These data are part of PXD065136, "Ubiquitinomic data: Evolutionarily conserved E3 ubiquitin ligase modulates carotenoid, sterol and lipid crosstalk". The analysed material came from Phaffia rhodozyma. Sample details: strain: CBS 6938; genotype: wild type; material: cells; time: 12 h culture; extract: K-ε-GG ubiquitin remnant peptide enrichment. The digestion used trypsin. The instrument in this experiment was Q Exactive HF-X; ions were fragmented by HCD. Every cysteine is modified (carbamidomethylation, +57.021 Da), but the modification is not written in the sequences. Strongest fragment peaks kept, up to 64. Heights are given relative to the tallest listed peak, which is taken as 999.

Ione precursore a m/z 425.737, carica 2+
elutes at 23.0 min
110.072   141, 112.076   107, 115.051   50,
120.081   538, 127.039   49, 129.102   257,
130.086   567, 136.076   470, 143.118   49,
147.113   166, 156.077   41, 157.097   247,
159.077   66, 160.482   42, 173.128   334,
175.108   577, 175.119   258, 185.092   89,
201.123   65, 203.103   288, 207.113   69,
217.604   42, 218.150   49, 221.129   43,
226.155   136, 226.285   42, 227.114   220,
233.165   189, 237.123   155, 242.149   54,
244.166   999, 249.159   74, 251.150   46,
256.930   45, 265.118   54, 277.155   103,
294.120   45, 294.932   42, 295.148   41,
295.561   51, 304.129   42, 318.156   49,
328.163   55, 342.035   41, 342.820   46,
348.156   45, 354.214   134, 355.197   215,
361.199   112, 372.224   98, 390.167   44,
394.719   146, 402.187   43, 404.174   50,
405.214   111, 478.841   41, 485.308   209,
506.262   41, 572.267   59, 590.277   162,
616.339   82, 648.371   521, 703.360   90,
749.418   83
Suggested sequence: TTYLQPK
Confidence: firm, 99%
Elemental formula: C39H63N9O12
Monoisotopic mass: 849.4596 Da
Intensity explained: 60%
Cleavages seen: 6 of 6
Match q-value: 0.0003
Protein match: Pentatricopeptide repeat-containing protein-mitochondrial domain-containing protein (A0A0F7SIK7)
Labelled peaks: 129.102 = y1-H2O, 130.086 = y1-NH3, 136.076 = imm. Y, 147.113 = y1, 175.108 = a2, 185.092 = b2-H2O, 203.103 = b2, 226.155 = y2-H2O, 237.123 = internal TY-CO, 242.149 = internal LQ, 244.166 = y2, 249.159 = internal YL-CO, 265.118 = internal TY, 277.155 = internal YL, 348.156 = b3-H2O, 354.214 = y3-H2O, 355.197 = y3-NH3, 372.224 = y3, 405.214 = internal YLQ, 485.308 = y4, 506.262 = internal TYLQ, 590.277 = b5-NH3, 648.371 = y5, 749.418 = y6